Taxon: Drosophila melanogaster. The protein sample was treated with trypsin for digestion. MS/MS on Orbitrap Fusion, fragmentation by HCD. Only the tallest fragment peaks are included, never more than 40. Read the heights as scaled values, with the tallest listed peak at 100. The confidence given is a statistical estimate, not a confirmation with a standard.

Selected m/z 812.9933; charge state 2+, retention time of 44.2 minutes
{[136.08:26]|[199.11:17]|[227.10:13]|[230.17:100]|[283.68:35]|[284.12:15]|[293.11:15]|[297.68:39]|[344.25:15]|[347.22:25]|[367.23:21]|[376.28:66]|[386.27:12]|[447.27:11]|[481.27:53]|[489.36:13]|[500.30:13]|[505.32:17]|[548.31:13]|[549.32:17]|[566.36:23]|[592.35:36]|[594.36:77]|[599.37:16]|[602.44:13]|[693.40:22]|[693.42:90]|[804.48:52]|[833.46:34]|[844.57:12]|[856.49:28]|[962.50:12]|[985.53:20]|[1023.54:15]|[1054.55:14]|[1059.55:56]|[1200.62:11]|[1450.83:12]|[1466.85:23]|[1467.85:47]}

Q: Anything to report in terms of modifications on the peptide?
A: Yes. Present: a TMT 6/10/11-plex tag on the N-terminus and a TMT 6/10/11-plex tag on K9.

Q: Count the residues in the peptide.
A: A total of 9 residues.

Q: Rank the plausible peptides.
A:
1) (tmt)-REHELELLK(tmt), firm

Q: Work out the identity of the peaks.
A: 230.17 (whole tag) | 376.28 (y1) | 804.48 (parent-17^2+) | 1023.54 (b6) | 489.36 (y2) | 602.44 (y3) | 386.27 (b1) | 844.57 (y5)
Another precursor seems to contribute: (tmt)-HNIVYESQLPEGM(ox)TSEK(tmt), 3+, precursor 812.75. Ions: 481.27 (b2) | 505.32 (y2) | 592.35 (y3) | 594.36 (b3) | 693.40 (y4) | 693.42 (b4) | 856.49 (b5) | 985.53 (b6) | 1200.62 (b8)